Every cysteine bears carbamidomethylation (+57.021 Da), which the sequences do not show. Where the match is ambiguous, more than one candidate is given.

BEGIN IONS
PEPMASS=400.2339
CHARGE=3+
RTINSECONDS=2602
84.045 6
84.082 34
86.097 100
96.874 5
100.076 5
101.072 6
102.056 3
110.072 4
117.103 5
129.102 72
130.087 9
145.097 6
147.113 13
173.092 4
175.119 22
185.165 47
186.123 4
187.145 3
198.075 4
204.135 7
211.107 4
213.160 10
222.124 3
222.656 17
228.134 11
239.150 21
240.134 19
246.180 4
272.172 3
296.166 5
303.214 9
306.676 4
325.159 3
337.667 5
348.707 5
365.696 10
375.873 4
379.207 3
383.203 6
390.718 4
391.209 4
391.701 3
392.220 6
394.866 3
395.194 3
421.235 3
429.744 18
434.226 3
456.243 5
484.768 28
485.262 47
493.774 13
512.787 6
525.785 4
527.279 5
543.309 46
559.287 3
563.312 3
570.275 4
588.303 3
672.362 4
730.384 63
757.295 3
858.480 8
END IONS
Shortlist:
* IVQKPNSEKR | 98%
PTMs: none; Elemental formula: C51H91N17O16; Share of listed intensity explained: 61%; Cleavages seen: 6 of 9; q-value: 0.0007; Neutral mass: 1197.680 Da
Identified fragments:
84.045	imm E-H2O
84.082	imm K-NH3
86.097	imm L/I
101.072	imm Q
102.056	imm E
175.119	y1+
185.165	a2+
213.160	b2+
228.134	int(VQ)
303.214	y2+
365.696	y6++
421.235	y7-NH3++
429.744	y7++
484.768	y8-H2O++
485.262	y8-NH3++
493.774	y8++
543.309	y9++
730.384	y6+
858.480	y7+

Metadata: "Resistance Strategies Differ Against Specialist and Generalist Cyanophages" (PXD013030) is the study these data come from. Conditions of this sample: organism: Synechococcus; treatment: cyanophage infection. Digest: trypsin. The measurements used Q Exactive as the mass spectrometer and HCD for fragmentation.